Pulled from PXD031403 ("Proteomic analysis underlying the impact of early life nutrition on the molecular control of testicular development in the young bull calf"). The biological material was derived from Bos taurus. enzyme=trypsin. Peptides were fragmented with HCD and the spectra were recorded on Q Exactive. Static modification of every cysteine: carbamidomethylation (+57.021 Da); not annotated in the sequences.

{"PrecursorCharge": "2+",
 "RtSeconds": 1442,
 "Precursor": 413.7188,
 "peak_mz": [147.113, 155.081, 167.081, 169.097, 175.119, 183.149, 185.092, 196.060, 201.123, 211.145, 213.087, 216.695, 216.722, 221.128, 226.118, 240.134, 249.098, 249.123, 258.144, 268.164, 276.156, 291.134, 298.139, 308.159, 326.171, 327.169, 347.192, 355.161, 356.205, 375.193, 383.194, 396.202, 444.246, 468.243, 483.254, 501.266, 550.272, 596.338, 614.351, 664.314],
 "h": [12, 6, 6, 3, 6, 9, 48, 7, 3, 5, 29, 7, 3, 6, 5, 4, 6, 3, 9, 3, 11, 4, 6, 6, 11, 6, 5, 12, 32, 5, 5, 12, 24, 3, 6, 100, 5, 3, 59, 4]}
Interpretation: DPLGPAEK, 0.99
PTMs: none
Elemental formula: C36H59N9O13
Monoisotopic mass: 825.4232 Da
Mass error: -0.2 ppm
Matched intensity: 82%
Bond coverage: 7 of 7
Source protein: Olfactomedin-like protein 3 (OLFML3, Q0VCP3)
Position in protein: 161-168
Species: Bos taurus
Peaks accounted for:
147.113,y1
155.081,internal GP
169.097,internal PA
183.149,internal PL-CO
185.092,a2
211.145,internal PL
213.087,b2
226.118,internal GPA
258.144,y2-H2O
268.164,internal PLG
276.156,y2
298.139,internal PAE
308.159,b3-H2O
326.171,b3
347.192,y3
355.161,internal GPAE
356.205,y7 2+
383.194,b4
444.246,y4
483.254,y5-H2O
501.266,y5
596.338,y6-H2O
614.351,y6